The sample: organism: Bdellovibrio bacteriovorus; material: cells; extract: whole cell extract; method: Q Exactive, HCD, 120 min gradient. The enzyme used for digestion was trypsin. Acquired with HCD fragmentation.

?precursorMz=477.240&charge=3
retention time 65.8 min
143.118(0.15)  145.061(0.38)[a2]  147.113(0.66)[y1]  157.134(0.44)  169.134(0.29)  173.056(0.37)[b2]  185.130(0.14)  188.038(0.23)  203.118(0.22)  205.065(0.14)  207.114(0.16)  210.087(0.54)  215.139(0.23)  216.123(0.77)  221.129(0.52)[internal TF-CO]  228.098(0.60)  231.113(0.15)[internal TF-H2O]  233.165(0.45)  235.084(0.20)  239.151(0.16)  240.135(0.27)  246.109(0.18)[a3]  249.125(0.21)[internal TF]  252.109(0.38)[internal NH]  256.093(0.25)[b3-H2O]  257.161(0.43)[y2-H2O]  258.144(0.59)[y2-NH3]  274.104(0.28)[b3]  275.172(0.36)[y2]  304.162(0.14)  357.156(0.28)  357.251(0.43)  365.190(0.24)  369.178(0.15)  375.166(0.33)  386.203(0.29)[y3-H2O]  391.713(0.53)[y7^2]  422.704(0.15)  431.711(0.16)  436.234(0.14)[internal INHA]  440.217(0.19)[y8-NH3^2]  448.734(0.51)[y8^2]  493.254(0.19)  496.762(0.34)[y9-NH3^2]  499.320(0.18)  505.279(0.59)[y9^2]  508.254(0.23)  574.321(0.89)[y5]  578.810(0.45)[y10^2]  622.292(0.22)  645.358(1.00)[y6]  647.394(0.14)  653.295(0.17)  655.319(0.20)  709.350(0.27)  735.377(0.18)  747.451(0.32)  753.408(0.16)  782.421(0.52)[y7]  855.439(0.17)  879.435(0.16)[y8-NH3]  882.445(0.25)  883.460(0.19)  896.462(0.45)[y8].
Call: DGTFINHAGLEQK
Probability: 99%
Alternative assignments: -
Modified residues: none
Molecular formula: C62H96N18O21
Intensity explained: 53%
Bonds covered: 9 of 12
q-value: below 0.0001
Neutral mass: 1428.698 Da